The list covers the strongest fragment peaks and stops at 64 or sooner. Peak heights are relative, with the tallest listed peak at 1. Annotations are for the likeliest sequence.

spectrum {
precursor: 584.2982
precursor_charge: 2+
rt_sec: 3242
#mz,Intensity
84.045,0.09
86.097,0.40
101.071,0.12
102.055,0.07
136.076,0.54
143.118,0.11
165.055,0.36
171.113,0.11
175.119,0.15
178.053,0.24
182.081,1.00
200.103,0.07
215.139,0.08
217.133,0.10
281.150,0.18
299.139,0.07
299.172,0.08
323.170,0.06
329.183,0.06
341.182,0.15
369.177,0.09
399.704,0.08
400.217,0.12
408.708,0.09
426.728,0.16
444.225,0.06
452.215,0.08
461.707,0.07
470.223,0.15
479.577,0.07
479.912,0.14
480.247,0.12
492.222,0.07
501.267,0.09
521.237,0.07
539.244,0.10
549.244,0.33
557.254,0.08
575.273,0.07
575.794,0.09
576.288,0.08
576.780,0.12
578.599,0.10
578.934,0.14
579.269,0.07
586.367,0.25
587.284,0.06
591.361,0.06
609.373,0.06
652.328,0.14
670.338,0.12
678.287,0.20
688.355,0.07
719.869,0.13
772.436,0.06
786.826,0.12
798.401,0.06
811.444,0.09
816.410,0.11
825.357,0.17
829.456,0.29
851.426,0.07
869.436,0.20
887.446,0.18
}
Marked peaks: y1 (182.081), y2 (281.150), y4 (480.247), b6 (575.273), b7 (688.355), b8 (816.410), b9 (887.446), b4-18 (369.177), b5-18 (470.223), b6-18 (557.254), b7-18 (670.338), b8-18 (798.401), b9-18 (869.436), a1 (102.055), internal-QAV (299.172), internal-SIQ (329.183), internal-SIQA (400.217), immonium E-18 (84.045), immonium L/I (86.097), immonium Q (101.071), immonium Y (136.076)
Best candidate: EGSITSIQAVY (99%)
Modifications: none
Molecular formula: C51H82N12O19
Theoretical neutral mass: 1166.5819 Da
Precursor error: -0.1 ppm
Cleavages seen: 5 of 10
Observed mass: 1166.582 Da

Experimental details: Taxonomy: Synechocystis sp. PCC 6803 substr. GT-S. Experimental condition: treatment: BS3 chemical cross-linking. Proteins were proteolysed with trypsin. Recorded on Q Exactive HF.